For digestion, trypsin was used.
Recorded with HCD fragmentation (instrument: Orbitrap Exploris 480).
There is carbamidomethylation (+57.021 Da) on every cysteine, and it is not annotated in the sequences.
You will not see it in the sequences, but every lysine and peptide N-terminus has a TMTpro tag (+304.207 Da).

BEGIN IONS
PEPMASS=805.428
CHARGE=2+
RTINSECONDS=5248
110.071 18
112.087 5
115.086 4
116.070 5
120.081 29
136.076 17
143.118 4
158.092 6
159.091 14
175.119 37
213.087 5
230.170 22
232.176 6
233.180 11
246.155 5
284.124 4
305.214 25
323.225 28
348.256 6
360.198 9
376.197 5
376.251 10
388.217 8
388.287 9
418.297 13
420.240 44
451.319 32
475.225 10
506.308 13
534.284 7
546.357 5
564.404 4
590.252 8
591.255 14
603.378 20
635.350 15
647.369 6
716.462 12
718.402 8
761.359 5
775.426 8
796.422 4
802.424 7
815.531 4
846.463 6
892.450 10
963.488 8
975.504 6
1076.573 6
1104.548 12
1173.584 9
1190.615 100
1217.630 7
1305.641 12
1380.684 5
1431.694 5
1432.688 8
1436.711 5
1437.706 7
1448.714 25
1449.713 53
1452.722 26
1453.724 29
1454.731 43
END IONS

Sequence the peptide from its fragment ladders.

The precursor at m/z 805.428 with charge 2+ has a neutral mass of 1608.841 Da.

y-ion ladder, read starting at the C-terminus, from H2O plus a proton (19.018):
y1 175.119: +156.101 = R
y2 246.155: +71.036 = A
y4 506.308: +260.153 = a gap (could be F + L/I, in either order)
y5 635.350: +129.042 = E
y? 892.450: +257.100 = a gap (could be A + W, or C(+57.02) + P, or E + Q, in either order)
y? 963.488: +71.038 = A
y? 1076.573: +113.085 = L/I
y? 1190.615: +114.042 = N
From the final y ion to the full peptide (MH+): 419.23 = possibly D, after taking off the terminal +304.21

The b series is read from the N-terminus and starts from a proton (1.007):
b1 420.240: +419.233 = possibly D, after taking off the terminal +304.21
b2 534.284: +114.044 = N
b3 647.369: +113.085 = L/I
b4 718.402: +71.033 = A
b5 775.426: +57.024 = G
b6 846.463: +71.037 = A
b7 975.504: +129.041 = E
b8 1104.548: +129.044 = E
b9 1217.630: +113.082 = L/I
Step from the last b ion to MH+ less water: 374.21 = a stretch of undetermined residues

b 1217.630 plus y 246.155 differs from the neutral mass plus two protons by 147.07 = F

What the steps support is [gap 419.233]NLAGAEELFAR; they leave the rest open. Each L may be isoleucine.

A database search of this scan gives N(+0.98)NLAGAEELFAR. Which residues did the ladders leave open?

(+304.21)-N(+0.98) weighs 419.234, for the gap of 419.233.
Calculated mass 1608.843 Da; observed 1608.841 Da.

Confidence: 99%
Peak labels: 112.087 = imm R-NH3, 120.081 = imm F, 158.092 = y1-NH3, 175.119 = y1, 246.155 = y2, 305.214 = cleaved tag, 376.197 = y3-NH3, 420.240 = b1, 506.308 = y4, 534.284 = b2, 635.350 = y5, 647.369 = b3, 718.402 = b4, 775.426 = b5, 796.422 = prec-H2O++, 846.463 = b6, 892.450 = y8, 963.488 = y9, 975.504 = b7, 1076.573 = y10, 1104.548 = b8, 1173.584 = y11-NH3, 1190.615 = y11, 1217.630 = b9